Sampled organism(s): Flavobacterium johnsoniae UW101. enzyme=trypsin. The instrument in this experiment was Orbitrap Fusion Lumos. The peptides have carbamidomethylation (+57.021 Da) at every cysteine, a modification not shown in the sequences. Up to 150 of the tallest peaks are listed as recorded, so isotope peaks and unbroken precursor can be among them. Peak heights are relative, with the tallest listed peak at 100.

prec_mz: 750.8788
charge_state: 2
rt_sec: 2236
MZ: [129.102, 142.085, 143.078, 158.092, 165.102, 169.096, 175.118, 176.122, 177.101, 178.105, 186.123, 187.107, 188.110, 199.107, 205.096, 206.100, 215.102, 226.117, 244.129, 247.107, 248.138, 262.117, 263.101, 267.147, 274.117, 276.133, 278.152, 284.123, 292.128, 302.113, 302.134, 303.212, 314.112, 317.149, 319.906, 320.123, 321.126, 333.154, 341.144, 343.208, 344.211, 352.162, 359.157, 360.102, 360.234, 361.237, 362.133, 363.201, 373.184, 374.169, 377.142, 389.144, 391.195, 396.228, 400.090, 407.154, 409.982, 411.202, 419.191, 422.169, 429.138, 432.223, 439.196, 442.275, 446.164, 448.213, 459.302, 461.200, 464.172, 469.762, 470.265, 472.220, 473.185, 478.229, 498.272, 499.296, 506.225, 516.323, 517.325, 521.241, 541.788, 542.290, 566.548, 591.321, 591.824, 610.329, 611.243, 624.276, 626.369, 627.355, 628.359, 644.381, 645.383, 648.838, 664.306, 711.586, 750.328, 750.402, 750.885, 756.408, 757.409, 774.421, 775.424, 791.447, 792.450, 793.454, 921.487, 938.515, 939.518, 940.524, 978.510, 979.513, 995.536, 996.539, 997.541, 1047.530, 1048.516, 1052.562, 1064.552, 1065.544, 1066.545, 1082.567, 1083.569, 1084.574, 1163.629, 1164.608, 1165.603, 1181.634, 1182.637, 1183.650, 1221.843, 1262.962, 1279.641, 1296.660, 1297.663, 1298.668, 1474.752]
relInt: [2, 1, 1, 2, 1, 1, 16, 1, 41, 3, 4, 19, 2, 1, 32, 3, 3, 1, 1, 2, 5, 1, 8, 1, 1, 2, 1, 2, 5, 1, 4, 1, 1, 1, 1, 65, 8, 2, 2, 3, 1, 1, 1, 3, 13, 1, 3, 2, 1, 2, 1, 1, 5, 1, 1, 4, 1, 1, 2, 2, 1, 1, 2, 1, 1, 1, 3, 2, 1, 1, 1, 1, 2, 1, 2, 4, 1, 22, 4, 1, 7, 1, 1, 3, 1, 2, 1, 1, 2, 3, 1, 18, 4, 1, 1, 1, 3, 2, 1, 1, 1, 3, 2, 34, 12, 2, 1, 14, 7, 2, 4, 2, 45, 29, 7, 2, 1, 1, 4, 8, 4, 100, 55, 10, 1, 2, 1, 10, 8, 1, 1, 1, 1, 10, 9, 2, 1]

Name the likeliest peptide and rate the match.
GFDVSGFFQGVGKR, 99%

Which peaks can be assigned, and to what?
175.118 [y1+]; 303.212 [y2+]; 360.234 [y3+]; 459.302 [y4+]; 516.323 [y5+]; 644.381 [y6+]; 791.447 [y7+]; 396.228 [y7++]; 938.515 [y8+]; 469.762 [y8++]; 995.536 [y9+]; 498.272 [y9++]; 1082.567 [y10+]; 541.788 [y10++]; 1181.634 [y11+]; 591.321 [y11++]; 1296.660 [y12+]; 648.838 [y12++]; 205.096 [b2+]; 320.123 [b3+]; 419.191 [b4+]; 506.225 [b5+]; 158.092 [y1-NH3+]; 343.208 [y3-NH3+]; 442.275 [y4-NH3+]; 499.296 [y5-NH3+]; 627.355 [y6-NH3+]; 774.421 [y7-NH3+]; 921.487 [y8-NH3+]; 978.510 [y9-NH3+]; 1064.552 [y10-H2O+]; 1065.544 [y10-NH3+]; 1163.629 [y11-H2O+]; 1164.608 [y11-NH3+]; 1279.641 [y12-NH3+]; 302.113 [b3-H2O+]; 177.101 [a2+]; 292.128 [a3+]; 391.195 [a4+]; 478.229 [a5+]; 169.096 [internal-VS-H2O]; 186.123 [internal-GK]; 187.107 [internal-VS]; 215.102 [internal-DV]; 226.117 [internal-VSG-H2O]; 244.129 [internal-VSG]; 248.138 [internal-FQ-CO]; 263.101 [internal-FD]; 276.133 [internal-FQ]; 284.123 [internal-DVS-H2O]; 302.134 [internal-DVS]; 333.154 [internal-FQG]; 352.162 [internal-GFF]; 359.157 [internal-DVSG]; 432.223 [internal-FQGV]; 439.196 [internal-SGFF]; 176.122 [y1+ isotope]; 178.105 [a2+ isotope]; 188.110 [internal-VS isotope]; 206.100 [b2+ isotope]; 321.126 [b3+ isotope]; 344.211 [y3-NH3+ isotope]; 361.237 [y3+ isotope]; 517.325 [y5+ isotope]; 542.290 [y10++ isotope]; 591.824 [y11++ isotope]; 628.359 [y6-NH3+ isotope]; 645.383 [y6+ isotope]; 775.424 [y7-NH3+ isotope]; 792.450 [y7+ isotope]; 793.454 [y7+ 2nd isotope]; 939.518 [y8+ isotope]; 940.524 [y8+ 2nd isotope]; 979.513 [y9-NH3+ isotope]; 996.539 [y9+ isotope]; 997.541 [y9+ 2nd isotope]; 1066.545 [y10-NH3+ isotope]; 1083.569 [y10+ isotope]; 1084.574 [y10+ 2nd isotope]; 1165.603 [y11-NH3+ isotope]; 1182.637 [y11+ isotope]; 1183.650 [y11+ 2nd isotope]; 1297.663 [y12+ isotope]; 1298.668 [y12+ 2nd isotope]

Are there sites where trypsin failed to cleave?
1, located after K13.

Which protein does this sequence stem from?
SusC-like TonB-dependent receptor (Fjoh_4814, A5FAF5), residues 939 to 952.